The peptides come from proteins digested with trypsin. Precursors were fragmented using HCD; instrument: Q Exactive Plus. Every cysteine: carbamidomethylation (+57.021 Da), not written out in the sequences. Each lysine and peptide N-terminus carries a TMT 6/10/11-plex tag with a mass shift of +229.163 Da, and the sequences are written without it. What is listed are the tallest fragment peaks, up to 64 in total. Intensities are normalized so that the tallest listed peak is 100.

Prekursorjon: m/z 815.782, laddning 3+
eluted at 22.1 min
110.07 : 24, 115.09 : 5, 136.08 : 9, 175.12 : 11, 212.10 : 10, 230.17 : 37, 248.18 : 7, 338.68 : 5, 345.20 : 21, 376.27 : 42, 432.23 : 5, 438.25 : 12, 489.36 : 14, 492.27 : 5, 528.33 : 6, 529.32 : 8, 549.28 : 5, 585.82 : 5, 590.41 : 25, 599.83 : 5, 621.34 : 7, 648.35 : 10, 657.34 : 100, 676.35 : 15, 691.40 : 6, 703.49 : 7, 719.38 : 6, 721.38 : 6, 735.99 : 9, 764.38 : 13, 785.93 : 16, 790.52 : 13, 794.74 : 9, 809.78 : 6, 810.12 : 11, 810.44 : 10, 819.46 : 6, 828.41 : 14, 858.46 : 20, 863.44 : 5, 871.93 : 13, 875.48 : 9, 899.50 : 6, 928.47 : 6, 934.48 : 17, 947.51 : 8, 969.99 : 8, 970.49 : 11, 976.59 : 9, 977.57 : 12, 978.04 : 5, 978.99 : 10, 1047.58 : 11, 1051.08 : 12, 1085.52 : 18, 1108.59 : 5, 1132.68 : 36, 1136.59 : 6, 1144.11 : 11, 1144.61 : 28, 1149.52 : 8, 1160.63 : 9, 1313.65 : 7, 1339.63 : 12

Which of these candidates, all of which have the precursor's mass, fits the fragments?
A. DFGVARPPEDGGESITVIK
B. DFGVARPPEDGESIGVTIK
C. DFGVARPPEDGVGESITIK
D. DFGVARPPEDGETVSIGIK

C. Matched b and y ions by option: 17 for A, 19 for B, 24 for C and 17 for D.

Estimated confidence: confident
Peak assignments: 376.27 -> y1+ +K; 489.36 -> y2+ +I; 590.41 -> y3+ +T; 703.49 -> y4+ +I; 790.52 -> y5+ +S; 976.59 -> y7+ +GE; 1132.68 -> y9+ +GV; 785.93 -> y13++; 899.50 -> y15++ +AR; 1051.08 -> y18++ +FGV; 345.20 -> b1+ +D; 492.27 -> b2+ +F; 549.28 -> b3+ +G; 648.35 -> b4+ +V; 719.38 -> b5+ +A; 875.48 -> b6+ +R; 438.25 -> b6++; 599.83 -> b9++ +PPE; 1313.65 -> b10+ +D; 657.34 -> b10++; 828.41 -> b14++; 871.93 -> b15++ +S; 928.47 -> b16++ +I; 978.99 -> b17++ +T; 529.32 -> y8-H2O++; 858.46 -> b6-NH3+; 969.99 -> b17-H2O++; 970.49 -> b17-NH3++; 691.40 -> a5+; 809.78 -> precursor-H2O+++; 230.17 -> intact tag; 810.12 -> precursor-H2O+++ isotope